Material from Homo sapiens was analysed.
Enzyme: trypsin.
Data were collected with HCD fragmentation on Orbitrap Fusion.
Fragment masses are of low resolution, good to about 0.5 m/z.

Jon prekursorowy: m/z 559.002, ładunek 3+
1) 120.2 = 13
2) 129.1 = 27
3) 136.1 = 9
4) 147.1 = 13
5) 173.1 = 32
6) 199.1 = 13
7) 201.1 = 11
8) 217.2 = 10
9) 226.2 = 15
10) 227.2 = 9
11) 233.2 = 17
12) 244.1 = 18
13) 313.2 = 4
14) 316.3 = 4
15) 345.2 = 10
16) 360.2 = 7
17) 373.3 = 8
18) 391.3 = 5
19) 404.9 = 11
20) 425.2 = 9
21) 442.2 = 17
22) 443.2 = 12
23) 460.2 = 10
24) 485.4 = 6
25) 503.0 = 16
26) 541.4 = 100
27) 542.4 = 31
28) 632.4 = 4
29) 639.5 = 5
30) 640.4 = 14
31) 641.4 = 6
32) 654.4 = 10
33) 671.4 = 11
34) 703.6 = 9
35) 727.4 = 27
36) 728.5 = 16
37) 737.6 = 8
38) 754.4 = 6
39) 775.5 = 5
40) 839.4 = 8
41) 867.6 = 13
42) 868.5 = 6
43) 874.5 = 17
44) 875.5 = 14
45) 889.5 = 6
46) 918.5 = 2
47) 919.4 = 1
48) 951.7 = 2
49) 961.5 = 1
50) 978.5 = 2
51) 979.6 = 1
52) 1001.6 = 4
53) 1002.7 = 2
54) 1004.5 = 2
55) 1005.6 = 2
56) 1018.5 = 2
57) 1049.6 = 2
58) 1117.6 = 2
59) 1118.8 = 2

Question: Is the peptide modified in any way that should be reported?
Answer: No, none.

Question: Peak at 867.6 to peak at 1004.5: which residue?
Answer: For a gap of 136.9, the match is histidine (H), with residue mass 137.1.

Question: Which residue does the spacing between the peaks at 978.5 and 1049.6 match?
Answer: Subtraction gives 71.1, which matches the residue mass of alanine (A) (71.0).

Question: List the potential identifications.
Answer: VGIKDIAGIHLPTNVK (confidence 0.99)

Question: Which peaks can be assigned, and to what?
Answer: 129.1 [a2 or y1-H2O], 147.1 [y1], 360.2 [y3], 373.3 [b11+++], 404.9 [y7++], 425.2 [b9-H2O++], 485.4 [a5], 503.0 [b10++], 541.4 [y5-NH3], 542.4 [y5-NH3 isotope], 639.5 [y12++], 654.4 [y6-NH3], 671.4 [y6], 703.6 [y13++], 754.4 [b8], 867.6 [b9], 868.5 [b9 isotope], 978.5 [y9], 979.6 [y9 isotope], 1004.5 [b10], 1049.6 [y10], 1117.6 [b11], 1118.8 [b11 isotope]

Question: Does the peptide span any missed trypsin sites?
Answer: 1 in total, after K4.

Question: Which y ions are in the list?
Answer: y1, y3, y6, y7, y9, y10, y12 and y13.